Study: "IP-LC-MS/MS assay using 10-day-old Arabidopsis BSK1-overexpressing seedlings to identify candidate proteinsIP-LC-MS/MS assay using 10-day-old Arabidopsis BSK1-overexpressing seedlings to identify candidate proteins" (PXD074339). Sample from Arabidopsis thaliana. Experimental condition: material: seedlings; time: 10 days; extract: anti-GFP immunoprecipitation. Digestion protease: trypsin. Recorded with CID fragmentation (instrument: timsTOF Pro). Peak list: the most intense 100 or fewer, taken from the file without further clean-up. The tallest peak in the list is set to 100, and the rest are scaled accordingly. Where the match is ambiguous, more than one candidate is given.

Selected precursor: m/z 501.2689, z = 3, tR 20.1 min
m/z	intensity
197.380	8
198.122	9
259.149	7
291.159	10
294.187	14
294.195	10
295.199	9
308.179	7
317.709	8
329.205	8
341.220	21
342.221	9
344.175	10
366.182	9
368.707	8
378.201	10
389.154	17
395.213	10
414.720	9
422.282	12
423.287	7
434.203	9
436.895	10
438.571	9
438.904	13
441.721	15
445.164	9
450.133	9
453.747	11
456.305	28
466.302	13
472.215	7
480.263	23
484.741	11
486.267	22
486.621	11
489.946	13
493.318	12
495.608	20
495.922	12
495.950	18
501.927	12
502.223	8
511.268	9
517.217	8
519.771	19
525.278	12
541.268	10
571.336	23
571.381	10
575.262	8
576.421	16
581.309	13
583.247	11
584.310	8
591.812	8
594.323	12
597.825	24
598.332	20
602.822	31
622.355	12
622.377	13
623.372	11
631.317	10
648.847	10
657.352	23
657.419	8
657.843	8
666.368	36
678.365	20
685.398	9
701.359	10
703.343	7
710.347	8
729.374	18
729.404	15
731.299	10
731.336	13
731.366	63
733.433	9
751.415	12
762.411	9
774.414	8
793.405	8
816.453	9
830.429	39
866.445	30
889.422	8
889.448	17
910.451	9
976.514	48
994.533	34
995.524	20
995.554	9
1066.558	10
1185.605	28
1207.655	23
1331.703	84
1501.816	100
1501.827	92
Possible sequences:
1) [+57.0215]-LHSIKDEEAKFK	0.75
2) LH[+57.0215]SIKDEEAKFK	0.10
Fragment matches (best match): 294.187 [y2], 422.282 [y3], 493.318 [y4], 622.355 [y5], 866.445 [y7], 994.533 [y8], 597.825 [y10(2+)], 1331.703 [y11], 666.368 [y11(2+)], 308.179 [b2], 395.213 [b3], 751.415 [b6], 678.365 [b11(2+)], 976.514 [y8-H2O], 657.352 [y11-H2O(2+)], 657.843 [y11-NH3(2+)], 495.608 [p-NH3(3+)], 1501.816 [p], 423.287 [y3 iso1], 598.332 [y10(2+) iso1]